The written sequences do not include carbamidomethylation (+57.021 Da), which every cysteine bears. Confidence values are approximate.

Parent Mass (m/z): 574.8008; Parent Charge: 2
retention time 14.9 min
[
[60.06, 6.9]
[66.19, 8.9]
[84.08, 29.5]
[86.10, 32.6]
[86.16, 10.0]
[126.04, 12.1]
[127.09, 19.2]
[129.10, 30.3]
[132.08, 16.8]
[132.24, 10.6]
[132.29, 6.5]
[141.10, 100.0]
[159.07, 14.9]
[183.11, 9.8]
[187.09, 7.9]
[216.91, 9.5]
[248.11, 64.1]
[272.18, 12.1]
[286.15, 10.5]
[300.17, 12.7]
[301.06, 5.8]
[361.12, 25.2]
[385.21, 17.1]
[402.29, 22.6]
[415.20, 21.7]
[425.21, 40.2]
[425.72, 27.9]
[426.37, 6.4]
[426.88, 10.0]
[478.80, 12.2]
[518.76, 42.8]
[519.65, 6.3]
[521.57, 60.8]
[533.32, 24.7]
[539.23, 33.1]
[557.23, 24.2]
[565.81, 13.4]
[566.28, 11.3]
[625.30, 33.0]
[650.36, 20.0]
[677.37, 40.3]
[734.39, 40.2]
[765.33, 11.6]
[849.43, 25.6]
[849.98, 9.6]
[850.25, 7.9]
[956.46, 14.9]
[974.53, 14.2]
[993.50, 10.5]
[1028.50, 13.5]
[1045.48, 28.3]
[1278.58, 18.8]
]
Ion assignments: 533.32 [y4] | 677.37 [y6] | 734.39 [y7] | 849.43 [y8] | 425.21 [y8 2+] | 300.17 [b2] | 415.20 [b3] | 956.46 [b9-H2O] | 566.28 [precursor-NH3 2+] | 84.08 [imm. K-NH3] | 86.10 [imm. L/I]
Top hit: LWDGSGMVKR (prob. 90%)
Mods: none
Precursor error: +5.4 ppm
Explained intensity: 26%
From protein: L-amino-acid oxidase (IL4I1, A0A5F5PJ15)
Protein's organism: Equus caballus
Observed mass: 1147.587 Da

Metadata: This sample is of Equus caballus origin. Sample details: material: spermatozoa; method: reversed-phase UHPLC, positive ESI, Q-TOF, auto MS/MS, label-free. Protein digestion was performed with trypsin. Fragmentation method: CID.